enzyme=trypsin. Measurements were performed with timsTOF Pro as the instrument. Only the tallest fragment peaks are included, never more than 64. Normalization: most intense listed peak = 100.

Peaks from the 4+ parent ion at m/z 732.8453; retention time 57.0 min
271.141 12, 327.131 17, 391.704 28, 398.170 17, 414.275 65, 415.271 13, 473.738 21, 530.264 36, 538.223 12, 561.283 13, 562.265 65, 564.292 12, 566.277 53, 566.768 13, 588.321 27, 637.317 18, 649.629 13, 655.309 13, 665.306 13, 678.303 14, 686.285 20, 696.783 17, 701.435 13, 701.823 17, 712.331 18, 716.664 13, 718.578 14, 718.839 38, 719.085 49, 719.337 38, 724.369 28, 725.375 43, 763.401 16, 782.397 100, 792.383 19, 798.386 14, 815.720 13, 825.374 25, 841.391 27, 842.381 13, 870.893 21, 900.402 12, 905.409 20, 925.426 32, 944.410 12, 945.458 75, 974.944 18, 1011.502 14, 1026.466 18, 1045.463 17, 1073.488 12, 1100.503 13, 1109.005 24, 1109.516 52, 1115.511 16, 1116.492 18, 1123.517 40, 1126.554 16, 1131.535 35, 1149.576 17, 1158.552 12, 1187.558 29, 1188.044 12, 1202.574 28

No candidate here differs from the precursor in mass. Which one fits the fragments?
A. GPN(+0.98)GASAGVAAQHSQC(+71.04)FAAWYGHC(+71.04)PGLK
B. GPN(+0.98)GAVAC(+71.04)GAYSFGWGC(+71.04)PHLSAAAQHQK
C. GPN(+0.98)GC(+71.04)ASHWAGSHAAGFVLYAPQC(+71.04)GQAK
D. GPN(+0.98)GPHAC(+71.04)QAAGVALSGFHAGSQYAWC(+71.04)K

A (GPN(+0.98)GASAGVAAQHSQC(+71.04)FAAWYGHC(+71.04)PGLK). The b and y ion matches total 19 for A, 3 for B, 3 for C and 3 for D.

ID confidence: 90%
Interpreted peaks:
* 271.141 = int(AAQ)
* 327.131 = b4
* 391.704 = y7++
* 398.170 = b5
* 414.275 = y4
* 538.223 = b7-H2O
* 566.277 = y9++
* 588.321 = y5
* 637.317 = y11++
* 649.629 = y16+++
* 712.331 = b9
* 725.375 = y6
* 782.397 = y7
* 905.409 = y15++
* 925.426 = y26+++
* 945.458 = y8
* 1073.488 = y18++
* 1100.503 = y19-NH3++
* 1109.005 = y19++
* 1109.516 = y19++ iso1
* 1131.535 = y9
* 1158.552 = y20++
* 1202.574 = y10